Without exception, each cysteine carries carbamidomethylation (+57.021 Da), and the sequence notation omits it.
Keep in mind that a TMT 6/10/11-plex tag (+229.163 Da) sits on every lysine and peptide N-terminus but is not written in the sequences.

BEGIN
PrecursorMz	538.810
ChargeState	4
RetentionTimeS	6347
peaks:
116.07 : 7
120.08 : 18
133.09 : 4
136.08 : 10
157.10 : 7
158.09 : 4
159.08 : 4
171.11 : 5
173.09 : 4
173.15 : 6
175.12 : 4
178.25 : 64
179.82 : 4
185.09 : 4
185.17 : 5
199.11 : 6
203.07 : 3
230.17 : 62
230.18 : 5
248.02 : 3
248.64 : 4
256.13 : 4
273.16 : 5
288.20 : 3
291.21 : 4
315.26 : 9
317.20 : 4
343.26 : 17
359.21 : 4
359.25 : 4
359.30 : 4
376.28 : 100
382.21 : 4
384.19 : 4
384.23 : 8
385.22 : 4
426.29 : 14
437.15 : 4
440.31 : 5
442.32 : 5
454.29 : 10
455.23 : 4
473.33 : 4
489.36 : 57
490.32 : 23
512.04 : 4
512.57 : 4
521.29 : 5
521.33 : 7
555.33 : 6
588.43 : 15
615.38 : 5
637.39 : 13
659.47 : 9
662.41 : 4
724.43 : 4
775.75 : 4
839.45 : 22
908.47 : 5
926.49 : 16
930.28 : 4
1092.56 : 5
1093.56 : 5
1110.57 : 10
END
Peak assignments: y1 = 376.28, y2 = 489.36, y3 = 588.43, y4 = 659.47, b1 = 343.26, b2 = 490.32, b3 = 637.39, b4 = 724.43, b5 = 839.45, b6 = 926.49, b8 = 1110.57, y1-NH3 = 359.25, b6-H2O = 908.47, b8-H2O = 1092.56, a1 = 315.26, int SP-CO = 157.10, int TG = 159.08, int AV = 171.11, int SP = 185.09, int PT = 199.11, int SD = 203.07, int PTG = 256.13, int PTGQ = 384.19, int PTGQA = 455.23, imm(F) = 120.08, intact tag = 230.17, b8-H2O M+1 = 1093.56
Interpretation: LFFSDSPSPTGQAVIK - 99%
Modified residues: only the fixed ones
Chemical formula: C94[13C]8H160N20[15N]2O28
Matched intensity: 64%
Bonds covered: 11 of 15
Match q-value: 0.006
Protein match: Flagellar protein FliL (Dhaf_4144, B8FTR0)
Residues: 30-45
Observed mass: 2151.211 Da
Residues the ladder does not order: P7-S8, P9-Q12

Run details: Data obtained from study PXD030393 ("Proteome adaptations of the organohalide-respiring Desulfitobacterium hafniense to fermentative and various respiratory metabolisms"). The biological material was derived from Desulfitobacterium hafniense DCB-2. Sample conditions: strain: DCB-2; material: cells; extract: OFF-Gel peptide fraction; fraction: 06. The sample was digested using trypsin. Instrument: Orbitrap Fusion Lumos; fragmentation: HCD.